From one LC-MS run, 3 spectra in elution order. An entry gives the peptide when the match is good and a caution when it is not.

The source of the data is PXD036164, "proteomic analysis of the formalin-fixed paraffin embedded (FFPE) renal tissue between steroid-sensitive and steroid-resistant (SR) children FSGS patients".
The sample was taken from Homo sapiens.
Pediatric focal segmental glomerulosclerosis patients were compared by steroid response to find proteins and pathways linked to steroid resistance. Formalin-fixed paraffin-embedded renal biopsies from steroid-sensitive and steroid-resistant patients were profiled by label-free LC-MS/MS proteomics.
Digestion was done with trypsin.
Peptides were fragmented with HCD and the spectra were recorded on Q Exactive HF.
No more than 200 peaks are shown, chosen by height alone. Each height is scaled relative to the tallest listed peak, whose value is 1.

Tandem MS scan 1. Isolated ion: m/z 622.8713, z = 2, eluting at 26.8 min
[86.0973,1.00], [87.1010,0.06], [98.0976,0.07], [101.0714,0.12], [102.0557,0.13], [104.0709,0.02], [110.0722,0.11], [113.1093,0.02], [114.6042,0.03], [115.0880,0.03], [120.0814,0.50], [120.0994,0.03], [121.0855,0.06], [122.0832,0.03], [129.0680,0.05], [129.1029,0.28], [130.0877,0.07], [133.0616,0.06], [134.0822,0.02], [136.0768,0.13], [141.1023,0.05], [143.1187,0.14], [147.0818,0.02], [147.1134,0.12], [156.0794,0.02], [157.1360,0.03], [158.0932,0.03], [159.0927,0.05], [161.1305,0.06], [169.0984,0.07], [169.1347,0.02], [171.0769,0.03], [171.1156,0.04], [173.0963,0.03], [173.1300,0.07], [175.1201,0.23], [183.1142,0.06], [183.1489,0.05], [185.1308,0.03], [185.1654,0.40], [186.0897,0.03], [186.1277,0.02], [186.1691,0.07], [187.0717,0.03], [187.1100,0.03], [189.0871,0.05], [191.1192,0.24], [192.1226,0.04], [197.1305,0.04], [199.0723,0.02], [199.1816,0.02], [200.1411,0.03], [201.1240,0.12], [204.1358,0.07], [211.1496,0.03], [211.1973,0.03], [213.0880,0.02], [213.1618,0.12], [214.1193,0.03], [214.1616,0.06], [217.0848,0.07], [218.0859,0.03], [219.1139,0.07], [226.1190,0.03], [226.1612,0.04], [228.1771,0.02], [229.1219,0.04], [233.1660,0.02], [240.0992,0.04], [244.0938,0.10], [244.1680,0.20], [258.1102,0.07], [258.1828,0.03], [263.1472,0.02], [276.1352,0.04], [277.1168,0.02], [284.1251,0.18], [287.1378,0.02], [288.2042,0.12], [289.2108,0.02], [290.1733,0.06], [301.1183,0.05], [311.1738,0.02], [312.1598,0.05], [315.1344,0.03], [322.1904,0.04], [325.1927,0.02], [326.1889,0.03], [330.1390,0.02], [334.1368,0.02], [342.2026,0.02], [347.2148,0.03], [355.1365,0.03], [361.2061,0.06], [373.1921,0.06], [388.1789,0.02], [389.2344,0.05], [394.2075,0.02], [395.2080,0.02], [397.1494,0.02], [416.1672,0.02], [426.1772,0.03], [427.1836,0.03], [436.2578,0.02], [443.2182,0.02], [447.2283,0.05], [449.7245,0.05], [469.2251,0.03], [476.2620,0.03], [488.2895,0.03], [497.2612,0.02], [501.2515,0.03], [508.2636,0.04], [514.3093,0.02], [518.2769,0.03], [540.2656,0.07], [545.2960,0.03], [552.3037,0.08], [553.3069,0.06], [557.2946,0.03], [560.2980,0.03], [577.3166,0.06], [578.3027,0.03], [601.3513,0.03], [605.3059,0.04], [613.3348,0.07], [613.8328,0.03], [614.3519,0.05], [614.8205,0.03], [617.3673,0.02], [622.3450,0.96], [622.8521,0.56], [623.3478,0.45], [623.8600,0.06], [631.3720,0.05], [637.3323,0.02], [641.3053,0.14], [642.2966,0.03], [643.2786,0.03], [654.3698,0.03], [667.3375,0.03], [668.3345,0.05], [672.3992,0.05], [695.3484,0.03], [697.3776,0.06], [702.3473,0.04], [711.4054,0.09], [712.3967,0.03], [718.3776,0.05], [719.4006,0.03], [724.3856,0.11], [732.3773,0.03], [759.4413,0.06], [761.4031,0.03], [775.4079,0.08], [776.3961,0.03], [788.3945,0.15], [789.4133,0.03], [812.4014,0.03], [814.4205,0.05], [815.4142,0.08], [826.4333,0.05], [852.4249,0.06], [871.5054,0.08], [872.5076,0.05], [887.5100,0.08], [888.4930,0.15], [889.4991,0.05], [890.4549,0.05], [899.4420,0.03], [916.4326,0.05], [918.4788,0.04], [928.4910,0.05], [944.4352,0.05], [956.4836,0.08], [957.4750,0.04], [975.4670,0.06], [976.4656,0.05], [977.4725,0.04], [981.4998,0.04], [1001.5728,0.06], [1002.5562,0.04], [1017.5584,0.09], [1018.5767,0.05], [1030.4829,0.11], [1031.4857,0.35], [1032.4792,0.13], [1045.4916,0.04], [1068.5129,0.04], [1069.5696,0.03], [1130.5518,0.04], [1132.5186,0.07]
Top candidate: K(+14.02)VEFIQELPK - speculative, 35%; alternatively KVE(+14.02)FIQELPK - speculative, 15%; alternatively something unlisted - tentative, 50%
Annotated peaks for the first candidate: y1 = 147.1134 | y2 = 244.1680 | y5 = 614.3519 | b6 = 759.4413 | b7 = 888.4930 | b8 = 1001.5728 | y1-H2O = 129.1029 | y1-NH3 = 130.0877 | Imm-L/I = 86.0973 | Imm-Q = 101.0714 | Imm-E = 102.0557 | Imm-F = 120.0814 | Imm-L/I 13C = 87.1010 | Imm-F 13C = 121.0855 | b7 13C = 889.4991

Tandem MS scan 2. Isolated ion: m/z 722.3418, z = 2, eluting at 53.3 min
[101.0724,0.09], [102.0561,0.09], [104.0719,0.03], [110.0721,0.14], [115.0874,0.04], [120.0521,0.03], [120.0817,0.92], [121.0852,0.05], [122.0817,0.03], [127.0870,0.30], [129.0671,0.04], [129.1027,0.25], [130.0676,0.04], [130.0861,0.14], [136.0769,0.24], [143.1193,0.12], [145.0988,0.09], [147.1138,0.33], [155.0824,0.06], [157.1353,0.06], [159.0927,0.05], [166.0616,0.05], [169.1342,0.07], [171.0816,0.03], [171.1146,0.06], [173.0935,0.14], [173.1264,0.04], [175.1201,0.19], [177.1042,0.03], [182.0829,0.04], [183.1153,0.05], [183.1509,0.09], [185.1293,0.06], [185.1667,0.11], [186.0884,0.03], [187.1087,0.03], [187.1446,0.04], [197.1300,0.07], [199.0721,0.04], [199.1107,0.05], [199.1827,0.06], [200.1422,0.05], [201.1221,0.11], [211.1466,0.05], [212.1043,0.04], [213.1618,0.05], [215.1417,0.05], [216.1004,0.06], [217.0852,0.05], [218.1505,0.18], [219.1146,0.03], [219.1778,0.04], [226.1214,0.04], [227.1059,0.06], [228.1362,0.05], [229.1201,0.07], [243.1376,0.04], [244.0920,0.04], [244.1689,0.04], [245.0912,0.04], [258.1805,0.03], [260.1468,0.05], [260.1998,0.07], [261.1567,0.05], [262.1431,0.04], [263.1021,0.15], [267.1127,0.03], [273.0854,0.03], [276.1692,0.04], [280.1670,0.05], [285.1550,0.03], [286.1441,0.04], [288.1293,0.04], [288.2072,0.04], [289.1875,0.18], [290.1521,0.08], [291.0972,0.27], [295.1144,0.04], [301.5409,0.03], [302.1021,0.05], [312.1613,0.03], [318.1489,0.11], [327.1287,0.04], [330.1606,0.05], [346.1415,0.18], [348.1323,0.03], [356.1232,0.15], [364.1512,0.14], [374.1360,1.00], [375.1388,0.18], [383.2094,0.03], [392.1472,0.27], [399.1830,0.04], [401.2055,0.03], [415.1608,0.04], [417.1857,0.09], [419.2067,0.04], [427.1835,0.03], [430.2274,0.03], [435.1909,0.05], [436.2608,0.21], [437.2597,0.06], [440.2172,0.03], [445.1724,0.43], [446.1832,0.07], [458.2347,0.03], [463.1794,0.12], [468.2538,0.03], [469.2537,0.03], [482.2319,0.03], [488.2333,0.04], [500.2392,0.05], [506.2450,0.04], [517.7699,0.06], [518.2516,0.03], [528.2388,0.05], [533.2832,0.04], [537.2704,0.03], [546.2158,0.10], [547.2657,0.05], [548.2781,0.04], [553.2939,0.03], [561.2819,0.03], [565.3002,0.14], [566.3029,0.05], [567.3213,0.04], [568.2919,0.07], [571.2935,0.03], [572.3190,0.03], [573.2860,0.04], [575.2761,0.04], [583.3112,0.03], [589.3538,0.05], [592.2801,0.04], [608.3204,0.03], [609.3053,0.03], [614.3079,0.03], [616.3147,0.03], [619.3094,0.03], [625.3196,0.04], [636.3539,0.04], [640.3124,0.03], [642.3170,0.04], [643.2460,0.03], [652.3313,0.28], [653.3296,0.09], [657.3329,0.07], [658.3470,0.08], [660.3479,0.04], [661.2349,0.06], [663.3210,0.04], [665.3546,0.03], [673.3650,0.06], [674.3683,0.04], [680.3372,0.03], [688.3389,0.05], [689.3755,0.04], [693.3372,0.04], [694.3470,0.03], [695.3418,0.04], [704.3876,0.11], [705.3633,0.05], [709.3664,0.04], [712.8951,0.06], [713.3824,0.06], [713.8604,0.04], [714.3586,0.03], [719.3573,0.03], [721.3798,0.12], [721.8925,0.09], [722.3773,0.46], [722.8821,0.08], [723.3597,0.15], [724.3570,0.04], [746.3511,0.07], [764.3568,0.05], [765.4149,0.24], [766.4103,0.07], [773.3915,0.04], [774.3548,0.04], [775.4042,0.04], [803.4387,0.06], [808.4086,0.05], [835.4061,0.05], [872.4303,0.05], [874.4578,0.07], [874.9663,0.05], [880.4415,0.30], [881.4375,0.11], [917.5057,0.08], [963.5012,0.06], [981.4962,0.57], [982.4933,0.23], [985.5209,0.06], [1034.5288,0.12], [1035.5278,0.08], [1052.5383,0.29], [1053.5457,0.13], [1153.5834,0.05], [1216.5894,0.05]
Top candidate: (+27.99)-DFTATDLSEFAAK - good, 90%
Calculated monoisotopic mass: 1442.6565 Da | Order not fixed by the main ion series: D1-F2
Annotated peaks: y1 = 147.1138 | y2 = 218.1505 | y3 = 289.1875 | y4 = 436.2608 | y5 = 565.3002 | y6 = 652.3313 | y7 = 765.4149 | y7++ = 383.2094 | y8 = 880.4415 | y9 = 981.4962 | y10 = 1052.5383 | y11 = 1153.5834 | b2 = 291.0972 | b3 = 392.1472 | b4 = 463.1794 | y1-H2O = 129.1027 | y1-NH3 = 130.0861 | y2-NH3 = 201.1221 | y5-NH3 = 548.2781 | y10-H2O = 1034.5288 | y10-H2O++ = 517.7699 | y10-NH3++ = 518.2516 | y11-H2O++ = 568.2919 | y12-NH3++ = 642.3170 | b2-H2O = 273.0854 | b3-H2O = 374.1360 | b4-H2O = 445.1724 | b5-H2O = 546.2158 | b6-H2O = 661.2349 | a2 = 263.1021 | a3 = 364.1512 | a4 = 435.1909 | int TA-CO = 145.0988 | int TA-H2O = 155.0824 | int TA = 173.0935 | int FA = 219.1146 | int DL = 229.1201 | int FAA = 290.1521 | int ATDL = 401.2055 | Imm-E = 102.0561 | Imm-F = 120.0817 | Imm-F 13C = 121.0852 | b3-H2O 13C = 375.1388 | y5 13C = 566.3029 | y6 13C = 653.3296 | y8 13C = 881.4375 | y9 13C = 982.4933 | y10-H2O 13C = 1035.5278 | y10 13C = 1053.5457

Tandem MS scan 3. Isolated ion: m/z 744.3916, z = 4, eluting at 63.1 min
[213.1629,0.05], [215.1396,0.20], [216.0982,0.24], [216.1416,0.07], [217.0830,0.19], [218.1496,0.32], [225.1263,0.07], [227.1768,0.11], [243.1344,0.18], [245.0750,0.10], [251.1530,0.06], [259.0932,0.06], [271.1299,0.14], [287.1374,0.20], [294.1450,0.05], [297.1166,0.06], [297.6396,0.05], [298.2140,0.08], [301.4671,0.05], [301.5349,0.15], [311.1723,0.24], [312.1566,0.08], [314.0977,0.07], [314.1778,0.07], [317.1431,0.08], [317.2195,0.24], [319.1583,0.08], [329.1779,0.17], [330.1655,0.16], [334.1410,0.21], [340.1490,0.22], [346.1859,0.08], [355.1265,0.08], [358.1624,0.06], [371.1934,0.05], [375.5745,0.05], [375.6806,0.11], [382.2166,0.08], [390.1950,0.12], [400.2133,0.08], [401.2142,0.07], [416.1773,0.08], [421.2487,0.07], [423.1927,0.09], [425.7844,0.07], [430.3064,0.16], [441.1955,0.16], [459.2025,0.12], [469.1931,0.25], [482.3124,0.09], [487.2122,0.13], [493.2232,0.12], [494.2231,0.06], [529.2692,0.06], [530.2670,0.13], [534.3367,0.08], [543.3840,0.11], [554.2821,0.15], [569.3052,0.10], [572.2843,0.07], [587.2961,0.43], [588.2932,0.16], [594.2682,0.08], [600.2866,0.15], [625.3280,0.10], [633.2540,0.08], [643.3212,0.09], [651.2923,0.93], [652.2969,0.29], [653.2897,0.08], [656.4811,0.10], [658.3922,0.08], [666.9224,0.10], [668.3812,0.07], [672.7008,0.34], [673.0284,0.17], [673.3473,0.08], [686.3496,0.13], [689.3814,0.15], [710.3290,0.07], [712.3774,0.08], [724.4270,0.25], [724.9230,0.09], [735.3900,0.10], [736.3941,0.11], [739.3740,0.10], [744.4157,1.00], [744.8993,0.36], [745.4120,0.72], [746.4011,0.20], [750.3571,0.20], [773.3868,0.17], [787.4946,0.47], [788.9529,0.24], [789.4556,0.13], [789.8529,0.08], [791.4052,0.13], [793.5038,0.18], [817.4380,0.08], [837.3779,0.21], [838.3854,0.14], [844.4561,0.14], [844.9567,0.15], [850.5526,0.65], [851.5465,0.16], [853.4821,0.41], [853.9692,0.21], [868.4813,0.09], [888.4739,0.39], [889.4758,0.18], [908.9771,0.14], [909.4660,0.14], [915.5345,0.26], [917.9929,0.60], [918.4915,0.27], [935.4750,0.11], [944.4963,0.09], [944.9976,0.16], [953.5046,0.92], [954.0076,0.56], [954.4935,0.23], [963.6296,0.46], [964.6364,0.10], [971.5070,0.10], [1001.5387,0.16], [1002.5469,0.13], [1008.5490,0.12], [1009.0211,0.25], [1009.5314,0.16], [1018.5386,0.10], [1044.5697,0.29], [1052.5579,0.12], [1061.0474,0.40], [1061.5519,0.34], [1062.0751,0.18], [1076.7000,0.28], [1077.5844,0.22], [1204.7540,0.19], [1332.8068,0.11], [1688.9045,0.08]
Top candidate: no confident match